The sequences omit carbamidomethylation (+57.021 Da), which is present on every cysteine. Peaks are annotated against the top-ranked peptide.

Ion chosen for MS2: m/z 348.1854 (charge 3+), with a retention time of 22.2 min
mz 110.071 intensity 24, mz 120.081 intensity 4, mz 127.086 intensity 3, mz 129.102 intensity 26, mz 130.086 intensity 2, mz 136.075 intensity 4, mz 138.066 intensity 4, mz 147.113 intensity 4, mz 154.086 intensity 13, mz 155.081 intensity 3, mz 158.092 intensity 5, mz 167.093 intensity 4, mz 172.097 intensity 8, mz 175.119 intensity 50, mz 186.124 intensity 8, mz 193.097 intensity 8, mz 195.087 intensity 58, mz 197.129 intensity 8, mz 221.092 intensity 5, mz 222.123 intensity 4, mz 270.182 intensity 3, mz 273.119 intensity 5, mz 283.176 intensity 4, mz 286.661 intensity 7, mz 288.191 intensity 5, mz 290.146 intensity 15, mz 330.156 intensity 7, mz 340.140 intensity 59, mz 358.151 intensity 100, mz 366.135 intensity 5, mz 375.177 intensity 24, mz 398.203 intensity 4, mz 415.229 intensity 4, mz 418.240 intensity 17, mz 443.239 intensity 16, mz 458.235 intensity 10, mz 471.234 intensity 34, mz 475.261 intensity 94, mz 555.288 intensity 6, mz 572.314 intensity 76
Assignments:
| m/z | ion |
|---|---|
| 110.071 | H immonium |
| 127.086 | int(PG-CO) |
| 136.075 | Y immonium |
| 155.081 | int(PG) |
| 158.092 | y1-NH3 |
| 167.093 | a2 |
| 175.119 | y1 |
| 186.124 | int(GK) |
| 193.097 | int(GY-CO) |
| 195.087 | b2 |
| 221.092 | int(GY) |
| 273.119 | y2-NH3 |
| 283.176 | int(PGK) |
| 286.661 | y5++ |
| 290.146 | y2 |
| 330.156 | a3 |
| 340.140 | b3-H2O |
| 358.151 | b3 |
| 398.203 | int(PGKN[+0.9840]) |
| 418.240 | y3 |
| 443.239 | a4 |
| 458.235 | y4-NH3 |
| 471.234 | b4 |
| 475.261 | y4 |
| 555.288 | y5-NH3 |
| 572.314 | y5 |
Candidate peptides: {"HGYIPGKN[+0.9840]R": 0.99}
Modifications: deamidation on N8
Chemical formula: C46H71N15O13
Calculated monoisotopic mass: 1041.5356 Da
Precursor mass error: -1.2 ppm
Bond coverage: 7 of 8
Source protein: Coronin-1C (CORO1C, Q9ULV4)
Location: 392-400
Protein's organism: Homo sapiens
Observed mass: 1041.534 Da
Residues whose order the peaks leave open: H1-G2

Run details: The biological material was derived from Homo sapiens. Conditions of this sample: clinical group: histologically normal; time: adult; material: rectum; extract: basic reversed-phase peptide fractionation; method: basic reversed-phase fractionation, LTQ Orbitrap Elite; fraction: 19. The digest was prepared with trypsin. Fragmentation used: HCD.